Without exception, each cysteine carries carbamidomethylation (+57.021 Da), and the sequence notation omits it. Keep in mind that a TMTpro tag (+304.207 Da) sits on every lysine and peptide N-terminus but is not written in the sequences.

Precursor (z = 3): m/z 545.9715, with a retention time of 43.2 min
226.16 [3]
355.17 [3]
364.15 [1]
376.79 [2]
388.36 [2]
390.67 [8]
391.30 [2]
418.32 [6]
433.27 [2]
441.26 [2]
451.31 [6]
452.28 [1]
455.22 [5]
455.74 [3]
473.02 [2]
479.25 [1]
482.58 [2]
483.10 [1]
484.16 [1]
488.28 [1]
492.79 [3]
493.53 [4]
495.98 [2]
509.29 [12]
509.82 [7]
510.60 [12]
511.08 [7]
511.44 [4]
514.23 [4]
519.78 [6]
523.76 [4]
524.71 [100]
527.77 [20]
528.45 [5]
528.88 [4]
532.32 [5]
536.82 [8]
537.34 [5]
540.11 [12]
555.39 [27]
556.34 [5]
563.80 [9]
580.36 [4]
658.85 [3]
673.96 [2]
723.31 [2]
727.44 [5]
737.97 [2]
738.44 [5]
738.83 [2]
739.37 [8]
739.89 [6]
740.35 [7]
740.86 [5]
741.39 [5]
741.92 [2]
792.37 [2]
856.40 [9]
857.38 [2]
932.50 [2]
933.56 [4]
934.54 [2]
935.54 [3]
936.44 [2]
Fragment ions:
451.31: y1 +K
226.16: y1++
580.36: y2 +E
727.44: y3 +M[Oxidation]
856.40: y4 +E
492.79: y5++ +Q
418.32: b1 +I
555.39: b2 +H
390.67: b4++ +PQ
537.34: b2-H2O
540.11: p-H2O+++
452.28: y1 iso1
556.34: b2 iso1
857.38: y4 iso1
Leading candidate: IHPQEM[Oxidation]EK 0.99
Formula: C59[13C]14H120N14[15N]4O21S
Monoisotopic mass: 1634.8947 Da
Cleavages seen: 7 of 7
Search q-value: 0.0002
Precursor neutral mass: 1634.893 Da
Residues whose order the peaks leave open: none

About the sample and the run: The sample was taken from Streptomyces formicae. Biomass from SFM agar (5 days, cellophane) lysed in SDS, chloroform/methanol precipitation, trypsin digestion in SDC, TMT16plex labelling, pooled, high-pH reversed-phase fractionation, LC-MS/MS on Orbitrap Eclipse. Conditions of this sample: material: whole-cell biomass; medium: SFM agar; time: 5 days growth. Proteolytic enzyme: trypsin. For these measurements the instrument was Orbitrap Eclipse and fragmentation was done by CID. Fragment tolerance: 0.5 m/z.